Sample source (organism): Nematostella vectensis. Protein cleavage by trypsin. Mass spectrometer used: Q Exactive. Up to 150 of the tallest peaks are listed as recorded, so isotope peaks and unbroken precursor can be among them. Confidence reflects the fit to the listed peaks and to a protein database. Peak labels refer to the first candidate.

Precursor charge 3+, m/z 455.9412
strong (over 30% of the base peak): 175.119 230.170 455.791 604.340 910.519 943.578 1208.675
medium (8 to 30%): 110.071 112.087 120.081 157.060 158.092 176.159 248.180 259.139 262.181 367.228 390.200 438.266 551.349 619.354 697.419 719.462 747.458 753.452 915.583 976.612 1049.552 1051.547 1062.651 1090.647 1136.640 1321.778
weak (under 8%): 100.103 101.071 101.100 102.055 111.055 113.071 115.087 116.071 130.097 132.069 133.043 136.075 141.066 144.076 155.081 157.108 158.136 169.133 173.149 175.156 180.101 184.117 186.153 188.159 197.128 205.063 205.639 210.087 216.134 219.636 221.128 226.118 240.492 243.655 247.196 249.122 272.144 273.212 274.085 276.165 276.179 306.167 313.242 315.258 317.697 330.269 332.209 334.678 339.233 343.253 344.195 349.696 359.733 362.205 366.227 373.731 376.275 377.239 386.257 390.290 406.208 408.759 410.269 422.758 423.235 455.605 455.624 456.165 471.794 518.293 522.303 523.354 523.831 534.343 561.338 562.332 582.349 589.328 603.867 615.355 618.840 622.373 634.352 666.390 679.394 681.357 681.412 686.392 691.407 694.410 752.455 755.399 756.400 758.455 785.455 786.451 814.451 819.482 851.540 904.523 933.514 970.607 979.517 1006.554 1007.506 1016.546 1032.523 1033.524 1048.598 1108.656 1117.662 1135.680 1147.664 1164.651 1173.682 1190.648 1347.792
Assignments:
y1 +R 175.119
y2 +T 276.165
y3 +F 423.235
y4 +V 522.303
y5 +P 619.354
y6 +K(+229.16) 976.612
b1 +(+229.16)-C(+57.02) 390.200
b2 +K(+229.16) 747.458
b3^2 +P 422.758
b4 +V 943.578
b5 +F 1090.647
y1-H2O 157.108
y1-NH3 158.092
y2-NH3 259.139
y3-NH3 406.208
b6-H2O 1173.682
a1 362.205
a2 719.462
a4 915.583
a5 1062.651
internal PVF 344.195
imm(R-NH3) 112.087
imm(F) 120.081
imm(C(cam)) 133.043
intact tag 230.170
Possible identities: {"(+229.16)-C(+57.02)K(+229.16)PVFTR": "99%"}
Monoisotopic mass: 1364.8004 Da
Share of listed intensity explained: 34%
Bonds covered: 6 of 6
Protein: CS domain-containing protein (NEMVEDRAFT_v1g245344, A7SHP9)
Location: 610-616
Taxon: Nematostella vectensis
Precursor neutral mass: 1364.802 Da